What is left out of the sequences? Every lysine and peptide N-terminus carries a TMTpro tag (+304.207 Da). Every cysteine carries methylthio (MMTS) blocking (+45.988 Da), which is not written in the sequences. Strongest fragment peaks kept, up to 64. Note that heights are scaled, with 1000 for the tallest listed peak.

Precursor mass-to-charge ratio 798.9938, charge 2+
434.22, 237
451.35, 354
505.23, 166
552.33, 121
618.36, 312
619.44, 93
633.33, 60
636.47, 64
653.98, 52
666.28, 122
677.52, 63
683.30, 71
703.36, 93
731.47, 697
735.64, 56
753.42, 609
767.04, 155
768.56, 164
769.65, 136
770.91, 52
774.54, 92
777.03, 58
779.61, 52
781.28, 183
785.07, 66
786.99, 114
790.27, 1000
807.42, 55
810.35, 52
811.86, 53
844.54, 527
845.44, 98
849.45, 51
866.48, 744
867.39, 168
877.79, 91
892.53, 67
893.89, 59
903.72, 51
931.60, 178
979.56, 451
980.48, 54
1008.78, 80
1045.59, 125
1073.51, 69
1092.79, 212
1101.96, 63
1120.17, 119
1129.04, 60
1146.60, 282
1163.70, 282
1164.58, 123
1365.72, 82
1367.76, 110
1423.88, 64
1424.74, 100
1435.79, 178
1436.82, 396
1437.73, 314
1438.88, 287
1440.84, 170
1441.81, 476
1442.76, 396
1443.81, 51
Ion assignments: 451.35 is y1 +K, 552.33 is y2 +T, 666.28 is y3 +N, 753.42 is y4 +S, 866.48 is y5 +I, 979.56 is y6 +I, 1092.79 is y7 +L, 1163.70 is y8 +A, 434.22 is b1 +E, 505.23 is b2 +A, 618.36 is b3 +L, 731.47 is b4 +I, 844.54 is b5 +I, 931.60 is b6 +S, 1045.59 is b7 +N, 1146.60 is b8 +T, 849.45 is y5-NH3, 790.27 is p-H2O++, 619.44 is b3 isotope, 845.44 is b5 isotope, 867.39 is y5 isotope, 980.48 is y6 isotope, 1164.58 is y8 isotope
Likeliest peptide: EALIISNTK
P(correct): 99%
Mass error: -0.8 ppm
Share of listed intensity explained: 58%
Backbone bonds with an ion: 8 of 8
Protein: Nesprin-2 (SYNE2, Q8WXH0)
Location: 883-891
Organism: Homo sapiens
Measured neutral mass: 1595.973 Da

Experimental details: Taxonomy: Homo sapiens. The sample: strain: neuroblastoma cell line expressing inducible ALK-BirA*; material: cells; extract: streptavidin pull-down of biotinylated proteins. enzyme=trypsin. The fragmentation method was CID, and the measurements were made on Orbitrap Fusion Lumos. Low-resolution MS/MS; allow 0.5 m/z on fragment masses.